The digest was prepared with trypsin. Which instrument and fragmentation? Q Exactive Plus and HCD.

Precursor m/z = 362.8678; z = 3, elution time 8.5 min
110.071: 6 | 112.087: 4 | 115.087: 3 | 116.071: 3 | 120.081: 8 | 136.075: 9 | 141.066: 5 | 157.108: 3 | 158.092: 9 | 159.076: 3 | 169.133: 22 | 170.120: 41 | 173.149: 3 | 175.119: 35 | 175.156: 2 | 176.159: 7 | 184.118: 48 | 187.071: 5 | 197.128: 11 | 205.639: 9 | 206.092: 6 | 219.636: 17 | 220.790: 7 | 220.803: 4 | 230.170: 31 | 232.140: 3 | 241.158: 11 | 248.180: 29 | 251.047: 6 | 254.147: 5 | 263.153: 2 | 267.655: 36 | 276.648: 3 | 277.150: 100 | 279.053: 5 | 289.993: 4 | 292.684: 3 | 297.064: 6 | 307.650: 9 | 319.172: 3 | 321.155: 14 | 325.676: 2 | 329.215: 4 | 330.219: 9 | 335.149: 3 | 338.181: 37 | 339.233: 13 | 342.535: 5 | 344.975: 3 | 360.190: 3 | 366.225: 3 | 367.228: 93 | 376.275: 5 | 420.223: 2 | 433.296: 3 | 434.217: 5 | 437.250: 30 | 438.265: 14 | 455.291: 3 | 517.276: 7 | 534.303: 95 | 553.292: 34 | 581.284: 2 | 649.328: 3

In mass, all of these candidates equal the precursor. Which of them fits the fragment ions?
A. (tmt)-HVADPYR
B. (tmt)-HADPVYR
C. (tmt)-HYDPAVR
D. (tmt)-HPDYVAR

Candidate B. b and y ions matched: 4 for A, 13 for B, 3 for C and 3 for D.

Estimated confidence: 99%
Assignments: 110.071 immonium H, 112.087 immonium R-NH3, 136.075 immonium Y, 157.108 y1-H2O, 158.092 y1-NH3, 159.076 int. AD-CO, 169.133 int. PV-CO, 175.119 y1, 184.118 b1++, 187.071 int. AD, 197.128 int. PV, 219.636 b2++, 230.170 whole tag, 267.655 y4++, 277.150 b3++, 321.155 y2-NH3, 325.676 b4++, 338.181 y2, 339.233 a1, 360.190 int. PVY, 367.228 b1, 420.223 y3-NH3, 437.250 y3, 438.265 b2, 517.276 y4-NH3, 534.303 y4, 553.292 b3, 649.328 y5